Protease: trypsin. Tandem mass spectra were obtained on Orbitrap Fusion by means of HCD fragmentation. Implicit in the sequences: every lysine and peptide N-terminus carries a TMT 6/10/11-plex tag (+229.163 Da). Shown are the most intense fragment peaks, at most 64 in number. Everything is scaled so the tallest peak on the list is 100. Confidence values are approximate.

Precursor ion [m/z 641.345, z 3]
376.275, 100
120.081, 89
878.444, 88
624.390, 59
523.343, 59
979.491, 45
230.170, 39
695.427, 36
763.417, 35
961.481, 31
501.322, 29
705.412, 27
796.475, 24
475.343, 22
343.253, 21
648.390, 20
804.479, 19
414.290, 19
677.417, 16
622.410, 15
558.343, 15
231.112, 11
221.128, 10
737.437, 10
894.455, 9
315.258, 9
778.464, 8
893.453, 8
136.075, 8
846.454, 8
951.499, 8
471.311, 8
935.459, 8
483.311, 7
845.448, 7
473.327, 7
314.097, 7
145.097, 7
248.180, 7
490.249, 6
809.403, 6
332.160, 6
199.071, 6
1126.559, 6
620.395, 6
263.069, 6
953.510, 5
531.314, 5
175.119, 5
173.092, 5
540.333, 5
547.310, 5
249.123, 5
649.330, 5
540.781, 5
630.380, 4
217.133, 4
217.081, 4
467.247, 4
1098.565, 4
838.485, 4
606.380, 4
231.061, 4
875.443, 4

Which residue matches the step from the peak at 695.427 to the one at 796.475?
Gap: 101.048 | Match: threonine (T) | Residue mass: 101.048

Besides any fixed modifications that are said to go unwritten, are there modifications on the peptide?
The answer is no.

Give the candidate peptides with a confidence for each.
IASFDDTFTATFK
Estimated confidence: 99%

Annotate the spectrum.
{"imm F": 120.081, "int TA-CO": 145.097, "int TA": 173.092, "int DT-H2O": 199.071, "int DT": 217.081, "int TF-CO": 221.128, "tag ion": 230.170, "int DD": 231.061, "int TF-H2O": 231.112, "int TF": 249.123, "a1": 315.258, "b1": 343.253, "y1": 376.275, "b2": 414.290, "a3": 473.327, "b3-H2O": 483.311, "b3": 501.322, "y2": 523.343, "y3-H2O": 606.380, "a4": 620.395, "y3": 624.390, "b4-H2O": 630.380, "b4": 648.390, "y4-H2O": 677.417, "y4": 695.427, "b5": 763.417, "y5-H2O": 778.464, "y5": 796.475, "b6": 878.444, "a7": 951.499, "b7-H2O": 961.481, "b7": 979.491, "a8": 1098.565, "b8": 1126.559}

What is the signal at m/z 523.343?
m/z 523.343 is assigned as y2, that is, the last 2 residues (FK), charge 1+.

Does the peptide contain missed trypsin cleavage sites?
No, none.

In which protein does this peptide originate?
Cell adhesion molecule Dscam1 (Dscam1, Q0E9H9), residues 1315 to 1327.

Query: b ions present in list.
b1, b2, b3, b4, b5, b6, b7 and b8.